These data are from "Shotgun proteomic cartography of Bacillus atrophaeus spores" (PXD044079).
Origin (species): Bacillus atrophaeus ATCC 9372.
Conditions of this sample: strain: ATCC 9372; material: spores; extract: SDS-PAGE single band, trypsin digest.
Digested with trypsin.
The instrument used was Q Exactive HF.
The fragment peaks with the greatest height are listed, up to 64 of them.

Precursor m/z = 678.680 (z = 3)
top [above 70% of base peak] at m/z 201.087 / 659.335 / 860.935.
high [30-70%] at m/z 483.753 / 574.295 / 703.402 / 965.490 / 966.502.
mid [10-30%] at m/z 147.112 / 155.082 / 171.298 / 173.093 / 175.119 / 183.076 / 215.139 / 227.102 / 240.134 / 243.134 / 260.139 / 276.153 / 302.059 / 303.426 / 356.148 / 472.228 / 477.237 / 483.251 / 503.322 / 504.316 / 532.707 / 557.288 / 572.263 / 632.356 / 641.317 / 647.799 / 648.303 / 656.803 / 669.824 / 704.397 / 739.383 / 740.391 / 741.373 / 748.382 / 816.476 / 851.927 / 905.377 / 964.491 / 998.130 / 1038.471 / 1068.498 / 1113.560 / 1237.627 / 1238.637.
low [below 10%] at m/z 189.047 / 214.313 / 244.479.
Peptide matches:
#1 EALPEEKEEYLAEVKEK [0.99]
PTMs: none | Formula: C90H144N20O33 | Bonds covered: 9 of 16 | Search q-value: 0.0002 | Protein match: Hydrolase involved in teichuronic acid synthesis (BATR1942_15675, A0ABM5M1M2) | Order not shown by the fragments: E1-A2, P4-K7, E8-Y10, V14-K15
Fragment matches:
mz,ion
147.112,y1
173.093,a2
183.076,b2-H2O
201.087,b2
276.153,y2
503.322,y4
574.295,y14+++
632.356,y5
703.402,y6
739.383,y12-NH3++
816.476,y7
851.927,y14-H2O++
860.935,y14++
1038.471,b9-NH3
1237.627,y10
1238.637,y10 isotope